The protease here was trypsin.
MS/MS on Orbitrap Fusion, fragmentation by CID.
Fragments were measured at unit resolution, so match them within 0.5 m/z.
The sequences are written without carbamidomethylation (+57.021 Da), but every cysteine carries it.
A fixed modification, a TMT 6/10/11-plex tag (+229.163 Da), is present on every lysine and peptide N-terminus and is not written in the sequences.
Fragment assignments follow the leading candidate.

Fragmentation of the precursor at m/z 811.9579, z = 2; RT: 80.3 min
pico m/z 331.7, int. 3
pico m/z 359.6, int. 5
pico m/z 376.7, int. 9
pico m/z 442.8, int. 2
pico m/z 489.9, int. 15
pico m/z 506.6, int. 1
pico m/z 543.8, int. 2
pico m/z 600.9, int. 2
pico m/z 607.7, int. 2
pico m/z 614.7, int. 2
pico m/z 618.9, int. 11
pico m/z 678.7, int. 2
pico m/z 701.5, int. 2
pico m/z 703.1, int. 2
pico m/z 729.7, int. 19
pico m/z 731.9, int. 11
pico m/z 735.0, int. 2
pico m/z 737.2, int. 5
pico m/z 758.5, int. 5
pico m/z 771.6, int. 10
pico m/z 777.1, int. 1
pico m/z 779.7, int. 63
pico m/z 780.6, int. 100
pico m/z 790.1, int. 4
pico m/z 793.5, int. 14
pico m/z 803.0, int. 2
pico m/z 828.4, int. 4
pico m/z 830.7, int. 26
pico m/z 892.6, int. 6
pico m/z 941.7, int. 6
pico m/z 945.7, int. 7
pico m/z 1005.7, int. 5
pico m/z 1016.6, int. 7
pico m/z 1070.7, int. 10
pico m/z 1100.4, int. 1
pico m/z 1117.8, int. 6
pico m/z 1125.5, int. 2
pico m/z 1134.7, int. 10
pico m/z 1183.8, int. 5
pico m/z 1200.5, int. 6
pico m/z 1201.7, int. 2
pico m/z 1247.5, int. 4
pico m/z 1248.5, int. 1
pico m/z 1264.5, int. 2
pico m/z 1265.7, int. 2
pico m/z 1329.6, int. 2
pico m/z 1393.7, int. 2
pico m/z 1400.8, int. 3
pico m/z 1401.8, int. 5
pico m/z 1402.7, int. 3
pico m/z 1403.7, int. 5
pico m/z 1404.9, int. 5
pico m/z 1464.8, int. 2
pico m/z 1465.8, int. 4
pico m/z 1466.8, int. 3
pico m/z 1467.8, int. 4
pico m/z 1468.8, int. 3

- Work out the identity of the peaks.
  830.7 is y5; 945.7 is y6 +D; 1117.8 is y8 +TA; 793.5 is b5; 892.6 is b6 +V; 1005.7 is b7 +I; 1134.7 is b8 +E

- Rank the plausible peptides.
  EM[+15.9949]TADVIELK - 99%